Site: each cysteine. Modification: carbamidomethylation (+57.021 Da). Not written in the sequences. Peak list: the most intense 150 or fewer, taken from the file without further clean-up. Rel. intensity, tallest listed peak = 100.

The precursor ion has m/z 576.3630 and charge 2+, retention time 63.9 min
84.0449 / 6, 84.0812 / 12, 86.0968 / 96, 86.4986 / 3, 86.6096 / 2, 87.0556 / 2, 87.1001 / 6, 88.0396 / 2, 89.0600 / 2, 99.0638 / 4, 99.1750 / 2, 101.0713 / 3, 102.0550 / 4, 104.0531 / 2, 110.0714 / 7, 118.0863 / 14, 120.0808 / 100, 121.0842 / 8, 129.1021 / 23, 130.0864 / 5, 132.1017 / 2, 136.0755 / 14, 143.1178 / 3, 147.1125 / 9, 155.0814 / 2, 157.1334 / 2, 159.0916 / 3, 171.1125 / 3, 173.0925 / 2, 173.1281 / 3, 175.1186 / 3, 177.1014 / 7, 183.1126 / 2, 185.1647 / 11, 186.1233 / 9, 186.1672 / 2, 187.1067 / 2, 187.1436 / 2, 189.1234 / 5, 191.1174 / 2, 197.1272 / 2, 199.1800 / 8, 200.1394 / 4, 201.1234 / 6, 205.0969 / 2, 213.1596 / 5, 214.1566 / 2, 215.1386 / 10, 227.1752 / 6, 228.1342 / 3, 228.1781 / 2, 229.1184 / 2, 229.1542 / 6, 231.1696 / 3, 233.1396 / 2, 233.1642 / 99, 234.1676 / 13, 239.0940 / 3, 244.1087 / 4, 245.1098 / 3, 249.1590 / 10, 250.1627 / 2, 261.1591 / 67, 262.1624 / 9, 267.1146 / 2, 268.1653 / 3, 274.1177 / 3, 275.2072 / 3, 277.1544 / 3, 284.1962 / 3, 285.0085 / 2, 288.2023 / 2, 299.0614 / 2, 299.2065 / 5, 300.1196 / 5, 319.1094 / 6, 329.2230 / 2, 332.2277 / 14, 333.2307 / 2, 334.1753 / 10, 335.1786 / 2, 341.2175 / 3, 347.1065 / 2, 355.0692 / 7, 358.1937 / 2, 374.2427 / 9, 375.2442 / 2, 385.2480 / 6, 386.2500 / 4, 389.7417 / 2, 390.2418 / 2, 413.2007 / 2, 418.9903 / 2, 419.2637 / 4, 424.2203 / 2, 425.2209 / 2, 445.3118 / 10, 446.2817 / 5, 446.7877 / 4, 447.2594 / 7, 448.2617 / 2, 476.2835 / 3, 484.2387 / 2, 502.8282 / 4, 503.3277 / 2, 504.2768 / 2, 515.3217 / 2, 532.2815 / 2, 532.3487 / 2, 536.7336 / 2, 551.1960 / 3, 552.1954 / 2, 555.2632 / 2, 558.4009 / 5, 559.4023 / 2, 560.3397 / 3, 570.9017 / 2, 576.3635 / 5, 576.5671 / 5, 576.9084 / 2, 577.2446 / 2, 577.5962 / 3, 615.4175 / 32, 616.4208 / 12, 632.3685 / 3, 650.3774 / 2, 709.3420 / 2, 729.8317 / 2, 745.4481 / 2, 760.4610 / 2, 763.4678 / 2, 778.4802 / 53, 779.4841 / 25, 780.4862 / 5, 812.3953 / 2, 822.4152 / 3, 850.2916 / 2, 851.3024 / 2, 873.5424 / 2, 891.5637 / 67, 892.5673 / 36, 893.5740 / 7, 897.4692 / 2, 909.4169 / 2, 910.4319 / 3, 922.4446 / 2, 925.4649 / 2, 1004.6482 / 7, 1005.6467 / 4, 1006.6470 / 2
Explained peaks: y1 (147.1125); y2 (275.2072); y3 (332.2277); y4 (445.3118); y5 (558.4009); y6 (615.4175); y7 (778.4802); y7^2+ (389.7417); y8 (891.5637); y8^2+ (446.2817); y9 (1004.6482); y9^2+ (502.8282); b2 (261.1591); b3 (374.2427); y1-H2O (129.1021); y1-NH3 (130.0864); a2 (233.1642); parent^2+ (576.3635); GL-CO internal (143.1178); GL internal (171.1125); GK internal (186.1233); LL-CO internal (199.1800); LL internal (227.1752); LY-CO internal (249.1590); LY internal (277.1544); GLL internal (284.1962); LGK internal (299.2065); LYG internal (334.1753); GLLG internal (341.2175); LLYG internal (447.2594); immonium K-NH3 (84.0812); immonium L/I (86.0968); immonium F (120.0808); immonium Y (136.0755); immonium F 13C (121.0842); LL internal 13C (228.1781); a2 13C (234.1676); LY-CO internal 13C (250.1627); b2 13C (262.1624); y3 13C (333.2307); LYG internal 13C (335.1786); b3 13C (375.2442); y7^2+ 13C (390.2418); y8^2+ 13C (446.7877); LLYG internal 13C (448.2617); y9^2+ 13C (503.3277); y5 13C (559.4023); y6 13C (616.4208); y7 13C (779.4841); y7 13C2 (780.4862); y8 13C (892.5673); y8 13C2 (893.5740); y9 13C (1005.6467); y9 13C2 (1006.6470)
Ranking:
- FLLYGLLGKK, very high
Modifications: none
Chemical formula: C58H94N12O12
Calculated monoisotopic mass: 1150.7114 Da
Explained intensity: 74%
Cleavages seen: 9 of 9
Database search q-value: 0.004
Source protein: Tenascin-X (TNXB, P22105)
Organism: Homo sapiens
Precursor neutral mass: 1150.711 Da

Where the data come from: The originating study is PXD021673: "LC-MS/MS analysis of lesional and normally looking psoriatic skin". The sample was prepared from Homo sapiens. Sample conditions: material: healthy skin; clinical group: healthy volunteer. Digestion of the proteins employed trypsin. Precursors were fragmented using HCD; instrument: Q Exactive.